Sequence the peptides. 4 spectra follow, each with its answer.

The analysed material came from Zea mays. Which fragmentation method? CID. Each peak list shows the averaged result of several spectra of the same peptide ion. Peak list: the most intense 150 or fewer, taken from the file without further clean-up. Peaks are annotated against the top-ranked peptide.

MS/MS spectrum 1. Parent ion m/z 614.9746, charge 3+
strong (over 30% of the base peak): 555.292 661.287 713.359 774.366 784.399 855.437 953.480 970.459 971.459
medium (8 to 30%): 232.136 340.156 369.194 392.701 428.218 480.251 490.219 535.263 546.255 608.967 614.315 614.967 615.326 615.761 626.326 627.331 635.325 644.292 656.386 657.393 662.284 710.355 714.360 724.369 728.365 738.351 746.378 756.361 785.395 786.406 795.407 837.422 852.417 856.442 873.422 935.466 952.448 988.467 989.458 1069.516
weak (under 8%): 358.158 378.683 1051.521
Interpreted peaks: 232.136 is y2 +GR, 369.194 is y3 +H, 555.292 is y5 +SV, 626.326 is y6 +A, 713.359 is y7 +S, 784.399 is y8 +A, 392.701 is y8^2+, 855.437 is y9 +A, 428.218 is y9^2+, 970.459 is y10 +D, 1069.516 is y11 +V, 535.263 is y11^2+, 635.325 is y13^2+ +SI, 340.156 is b3 +PNQ, 661.287 is b6 +SFS, 774.366 is b7 +I, 873.422 is b8 +V, 988.467 is b9 +D, 837.422 is y9-H2O, 952.448 is y10-H2O, 1051.521 is y11-H2O, 756.361 is b7-H2O, 746.378 is a7, 608.967 is precursor-H2O^3+, 614.967 is precursor^3+, 627.331 is y6 iso1, 662.284 is b6 iso1, 714.360 is y7 iso1, 785.395 is y8 iso1, 786.406 is y8 iso2, 856.442 is y9 iso1, 971.459 is y10 iso1, 989.458 is b9 iso1
Plausible peptides:
- PNQSFSIVDAASASVHGR - very strong
Monoisotopic mass: 1841.9020 Da

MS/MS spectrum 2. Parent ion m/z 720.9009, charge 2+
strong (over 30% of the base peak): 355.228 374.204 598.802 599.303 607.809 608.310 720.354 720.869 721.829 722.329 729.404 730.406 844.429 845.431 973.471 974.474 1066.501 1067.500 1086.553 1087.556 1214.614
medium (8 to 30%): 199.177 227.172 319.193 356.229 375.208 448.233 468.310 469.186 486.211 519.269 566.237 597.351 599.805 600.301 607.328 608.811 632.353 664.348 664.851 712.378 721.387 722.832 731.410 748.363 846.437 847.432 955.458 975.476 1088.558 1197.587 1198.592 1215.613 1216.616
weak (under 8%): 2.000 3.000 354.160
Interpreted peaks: 319.193 is y3 +ATK, 448.233 is y4 +E, 519.269 is y5 +A, 632.353 is y6 +L, 729.404 is y7 +P, 844.429 is y8 +D, 973.471 is y9 +E, 1086.553 is y10 +I, 1214.614 is y11 +Q, 607.809 is y11^2+, 664.348 is y12^2+ +I, 227.172 is b2 +LI, 355.228 is b3 +Q, 468.310 is b4 +I, 597.351 is b5 +E, 712.378 is b6 +D, 955.458 is y9-H2O, 1197.587 is y11-NH3, 598.802 is y11-H2O^2+, 199.177 is a2, 486.211 is QIED internal, 356.229 is b3 iso1, 599.303 is y11-H2O^2+ iso1, 599.805 is y11-H2O^2+ iso2, 600.301 is y11-H2O^2+ iso3, 608.310 is y11^2+ iso1, 608.811 is y11^2+ iso2, 664.851 is y12^2+ iso1, 730.406 is y7 iso1, 731.410 is y7 iso2, 845.431 is y8 iso1, 846.437 is y8 iso2, 974.474 is y9 iso1, 975.476 is y9 iso2, 1087.556 is y10 iso1, 1088.558 is y10 iso2, 1198.592 is y11-NH3 iso1, 1215.613 is y11 iso1, 1216.616 is y11 iso2
Plausible peptides:
- LIQIEDPLAEATK - very strong
Monoisotopic mass: 1439.7872 Da

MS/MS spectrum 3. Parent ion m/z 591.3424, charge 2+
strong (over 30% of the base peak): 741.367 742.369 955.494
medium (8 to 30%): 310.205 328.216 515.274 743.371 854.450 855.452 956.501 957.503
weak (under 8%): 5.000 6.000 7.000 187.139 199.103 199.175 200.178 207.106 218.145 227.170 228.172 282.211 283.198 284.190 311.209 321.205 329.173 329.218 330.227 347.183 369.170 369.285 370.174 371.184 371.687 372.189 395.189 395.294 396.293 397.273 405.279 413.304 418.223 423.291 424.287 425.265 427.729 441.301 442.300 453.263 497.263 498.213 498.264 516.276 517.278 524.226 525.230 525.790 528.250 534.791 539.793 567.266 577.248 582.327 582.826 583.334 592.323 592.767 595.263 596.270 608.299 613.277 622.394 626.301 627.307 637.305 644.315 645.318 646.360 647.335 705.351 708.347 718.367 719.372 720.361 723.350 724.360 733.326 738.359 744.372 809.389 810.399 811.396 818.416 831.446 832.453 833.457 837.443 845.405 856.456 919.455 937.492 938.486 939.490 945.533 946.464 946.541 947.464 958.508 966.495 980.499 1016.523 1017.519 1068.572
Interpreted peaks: 218.145 is y2 +AK, 347.183 is y3 +E, 418.223 is y4 +A, 515.274 is y5 +P, 644.315 is y6 +E, 741.367 is y7 +P, 371.184 is y7^2+, 854.450 is y8 +L, 427.729 is y8^2+, 955.494 is y9 +T, 1068.572 is y10 +I, 534.791 is y10^2+, 227.170 is b2 +LI, 328.216 is b3 +T, 441.301 is b4 +L, 329.173 is y3-H2O, 497.263 is y5-H2O, 626.301 is y6-H2O, 723.350 is y7-H2O, 937.492 is y9-H2O, 525.790 is y10-H2O^2+, 310.205 is b3-H2O, 423.291 is b4-H2O, 199.175 is a2, 413.304 is a4, 582.327 is precursor-H2O^2+, 369.170 is PAEA internal, 395.189 is PEPA internal, 425.265 is ITLP internal, 524.226 is PEPAE internal, 595.263 is PEPAEA internal, 200.178 is a2 iso1, 228.172 is b2 iso1, 311.209 is b3-H2O iso1, 329.218 is b3 iso1, 330.227 is b3 iso2, 370.174 is PAEA internal iso1, 371.687 is y7^2+ iso1, 372.189 is y7^2+ iso2, 424.287 is b4-H2O iso1, 442.300 is b4 iso1, 498.264 is y5-H2O iso1, 516.276 is y5 iso1, 517.278 is y5 iso2, 525.230 is PEPAE internal iso1, 582.826 is precursor-H2O^2+ iso1, 583.334 is precursor-H2O^2+ iso2, 596.270 is PEPAEA internal iso1, 627.307 is y6-H2O iso1, 645.318 is y6 iso1, 724.360 is y7-H2O iso1, 742.369 is y7 iso1, 743.371 is y7 iso2, 744.372 is y7 iso3, 855.452 is y8 iso1, 856.456 is y8 iso2, 938.486 is y9-H2O iso1, 939.490 is y9-H2O iso2, 956.501 is y9 iso1, 957.503 is y9 iso2, 958.508 is y9 iso3
Plausible peptides:
- LITLPEPAEAK - very strong
Monoisotopic mass: 1180.6703 Da

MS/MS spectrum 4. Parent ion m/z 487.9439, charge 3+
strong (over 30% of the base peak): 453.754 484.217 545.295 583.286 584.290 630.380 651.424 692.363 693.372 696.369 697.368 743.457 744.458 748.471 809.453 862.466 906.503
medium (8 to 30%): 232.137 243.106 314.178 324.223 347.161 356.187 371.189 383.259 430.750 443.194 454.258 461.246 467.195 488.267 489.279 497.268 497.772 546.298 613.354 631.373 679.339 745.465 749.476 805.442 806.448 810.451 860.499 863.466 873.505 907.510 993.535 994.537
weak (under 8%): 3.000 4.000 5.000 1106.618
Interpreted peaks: 232.137 is y2 +GR, 347.161 is y3 +D, 484.217 is y4 +H, 583.286 is y5 +V, 696.369 is y6 +I, 809.453 is y7 +L, 906.503 is y8 +P, 453.754 is y8^2+, 993.535 is y9 +S, 497.268 is y9^2+, 1106.618 is y10 +L, 243.106 is b2 +NQ, 356.187 is b3 +L, 467.195 is y4-NH3, 679.339 is y6-NH3, 545.295 is y10-NH3^2+, 324.223 is PLI internal, 454.258 is y8^2+ iso1, 497.772 is y9^2+ iso1, 584.290 is y5 iso1, 697.368 is y6 iso1, 810.451 is y7 iso1, 907.510 is y8 iso1, 994.537 is y9 iso1
Plausible peptides:
- NQLLSPLIVHDGR - very strong
Monoisotopic mass: 1460.8100 Da